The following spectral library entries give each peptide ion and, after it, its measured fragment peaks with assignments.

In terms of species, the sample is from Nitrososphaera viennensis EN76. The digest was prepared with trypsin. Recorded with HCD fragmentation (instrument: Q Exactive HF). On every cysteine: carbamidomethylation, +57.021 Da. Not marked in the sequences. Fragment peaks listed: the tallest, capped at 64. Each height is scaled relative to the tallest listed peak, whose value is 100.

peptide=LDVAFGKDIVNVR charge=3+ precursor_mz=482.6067
120.080 48 immonium F
129.102 50
143.117 13 internal VA-CO
157.133 9
171.112 15 internal VA
175.118 27 y1+
183.112 31
186.123 34 internal GK
187.107 31 internal DV-CO
187.143 58
191.117 21 internal AF-CO
199.180 12
201.123 56 a2+
214.118 3 internal VN
215.102 28 internal DV
215.138 17
219.112 7 internal AF
227.174 4
229.117 67 b2+
274.186 6 y2+
282.180 4
286.138 23 internal DVA
286.175 3
301.150 6 internal GKD
328.185 14 b3+
333.190 6 internal FGK
355.233 3
371.201 3 y3-NH3+
388.229 30 y3+
399.224 4 b4+
414.234 4 internal GKDI
422.254 20 y7++
448.218 9 internal FGKD
450.765 37 y8++
478.224 8
487.297 45 y4+
519.255 6
524.299 83 y9++
542.298 6
550.812 3 y10-H2O++
559.817 96 y10++
561.300 4
577.292 6
600.381 40 y5+
609.351 77 y11++
616.283 3
618.324 5
632.338 3
653.297 3
657.860 3 y12-H2O++
666.865 94 y12++
678.339 11
715.407 100 y6+
730.363 4
731.345 7
738.390 11
749.376 46
843.501 18 y7+
846.433 11 b8+
883.499 3 y8-NH3+
900.523 77 y8+
959.524 4 b9+
1047.590 29 y9+
1118.629 16 y10+
Confidence in the match: 99%

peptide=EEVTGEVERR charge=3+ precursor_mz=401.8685
128.106 1
129.066 3
130.050 1
131.081 2 internal TG-CO
159.076 4 internal TG
166.113 6 y2++
167.081 5
173.128 4 internal VT-CO
175.118 10 y1+
183.112 5 internal VT-H2O
187.071 1 internal GE
195.076 10
201.123 6 internal VT
211.107 1
213.086 7
231.097 8 a2+
241.081 10 b2-H2O+
259.091 4 b2+
280.168 7 y4++
282.818 1 y7+++
288.118 3 internal TGE
294.144 3
312.154 3
315.840 1 y8+++
331.219 6 y2+
340.149 2 b3-H2O+
344.689 3 y5++
373.200 41 y6++
387.186 1 internal EVTG
389.861 2
414.718 4 y7-H2O++
415.212 3 y7-NH3++
423.723 100 y7++
428.716 2
441.194 2 b4-H2O+
443.235 3 y3-NH3+
464.251 4 y8-H2O++
473.257 43 y8++
516.229 1 b5+
528.774 4 y9-H2O++
537.778 5 y9++
542.302 4 y4-NH3+
589.292 1
671.344 2 y5-NH3+
672.332 1
690.339 2
728.366 4 y6-NH3+
745.395 2 y6+
789.408 1
829.414 2 y7-NH3+
846.441 1 y7+
Confidence in the match: 99%

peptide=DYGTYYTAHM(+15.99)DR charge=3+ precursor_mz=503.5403
120.080 15
129.102 6
135.068 4
136.075 100 immonium Y
138.091 6
146.060 4
159.076 8 internal GT
173.128 6
175.118 26 y1+
176.091 4
188.070 5
201.123 5
202.085 4
206.080 6
233.091 8
237.122 11 internal TY-CO
247.107 36 internal TY-H2O
251.102 89 a2+
265.117 16 internal TY
275.102 12
276.133 4
279.096 6 b2+
288.202 6
299.138 5
304.128 13
334.107 5
343.670 4
344.122 5
373.180 4 y3-CH4SO+
373.665 4 y6++
375.670 6
405.855 6
417.243 4
429.862 8
437.179 4 y3+
455.195 6 y7++
470.271 4
472.247 6
486.250 4
488.281 9
489.231 7
492.720 4
510.238 5 y4-CH4SO+
521.233 13
523.742 16
536.726 6 b9++
549.279 10
555.741 29
574.239 7 y4+
581.277 7 y5-CH4SO+
583.764 5 y10-CH4SO++
587.350 5
606.756 7 y10-H2O++
613.272 8
615.760 15 y10++
645.279 10 y5+
674.382 14
682.323 14 y6-CH4SO+
710.345 5
746.319 12 y6+
773.366 6
821.418 4
845.384 10 y7-CH4SO+
909.382 9 y7+
Confidence in the match: 99%